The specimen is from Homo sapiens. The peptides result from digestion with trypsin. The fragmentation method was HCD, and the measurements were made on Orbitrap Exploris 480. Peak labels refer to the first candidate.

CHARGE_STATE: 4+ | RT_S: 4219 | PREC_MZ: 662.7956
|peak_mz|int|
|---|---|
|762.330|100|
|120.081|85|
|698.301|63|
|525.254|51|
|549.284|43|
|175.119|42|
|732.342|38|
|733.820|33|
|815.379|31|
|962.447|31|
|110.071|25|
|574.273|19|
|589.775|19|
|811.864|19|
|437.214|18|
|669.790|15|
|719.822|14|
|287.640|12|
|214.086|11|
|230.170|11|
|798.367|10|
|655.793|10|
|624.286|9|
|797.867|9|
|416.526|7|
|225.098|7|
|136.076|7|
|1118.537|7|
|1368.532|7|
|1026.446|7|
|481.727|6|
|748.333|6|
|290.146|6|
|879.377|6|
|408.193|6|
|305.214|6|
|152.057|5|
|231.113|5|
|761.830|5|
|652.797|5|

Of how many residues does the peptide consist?
Number of residues: 20.

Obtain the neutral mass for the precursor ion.
M = (m/z − 1.00728) × 4 = 2647.153 Da.

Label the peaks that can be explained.
762.330 -> b11^2+, 120.081 -> imm. F, 698.301 -> b9^2+, 525.254 -> b6^2+, 175.119 -> y1, 732.342 -> y6, 733.820 -> b10^2+, 815.379 -> y7-CH4SO, 962.447 -> y8-CH4SO, 110.071 -> imm. H, 574.273 -> y4, 589.775 -> b7^2+, 811.864 -> b12^2+, 437.214 -> y3, 669.790 -> b8^2+, 287.640 -> y4^2+, 225.098 -> internal SH, 1118.537 -> y10-CH4SO, 1026.446 -> y8, 290.146 -> y2, 879.377 -> y7, 305.214 -> intact tag

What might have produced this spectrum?
#1 (tmtpro)-REC(cam)PSDEC(cam)GAGVFM(ox)ASHFDR	0.99